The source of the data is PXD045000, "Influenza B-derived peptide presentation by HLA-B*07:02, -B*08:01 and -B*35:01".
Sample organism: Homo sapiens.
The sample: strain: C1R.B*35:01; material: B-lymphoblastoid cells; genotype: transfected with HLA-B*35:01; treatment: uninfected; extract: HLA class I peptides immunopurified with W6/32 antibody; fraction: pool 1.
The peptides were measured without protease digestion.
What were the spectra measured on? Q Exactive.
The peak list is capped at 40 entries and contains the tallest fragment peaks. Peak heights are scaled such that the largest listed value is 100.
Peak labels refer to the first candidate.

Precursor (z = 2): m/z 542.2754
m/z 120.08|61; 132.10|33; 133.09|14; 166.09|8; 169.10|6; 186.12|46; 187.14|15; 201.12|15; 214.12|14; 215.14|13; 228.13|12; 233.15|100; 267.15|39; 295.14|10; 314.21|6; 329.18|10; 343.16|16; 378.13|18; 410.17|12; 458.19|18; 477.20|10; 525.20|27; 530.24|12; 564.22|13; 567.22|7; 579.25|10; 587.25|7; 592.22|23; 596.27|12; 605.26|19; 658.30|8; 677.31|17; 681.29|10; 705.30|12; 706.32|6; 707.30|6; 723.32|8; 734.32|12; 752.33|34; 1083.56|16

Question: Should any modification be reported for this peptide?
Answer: No reportable modification.

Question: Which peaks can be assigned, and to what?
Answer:
* 120.08 = F immonium
* 132.10 = y1
* 201.12 = int(VT)
* 215.14 = y2-H2O
* 228.13 = int(VGA)
* 233.15 = y2
* 267.15 = a2
* 295.14 = b2
* 314.21 = y3-H2O
* 329.18 = int(GAVT)
* 343.16 = int(DVGA)
* 378.13 = int(FDD)
* 410.17 = b3
* 477.20 = int(FDDV)
* 525.20 = b4
* 681.29 = b6
* 734.32 = b7-H2O
* 752.33 = b7

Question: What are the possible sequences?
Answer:
1) FFDDVGAVTL (prob. 99%)

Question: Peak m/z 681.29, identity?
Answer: m/z 681.29 is identified as b6, representing the first 6 residues (FFDDVG), charge 1+.

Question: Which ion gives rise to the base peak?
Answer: m/z 233.15 is assigned as y2, that is, the last 2 residues (TL), charge 1+.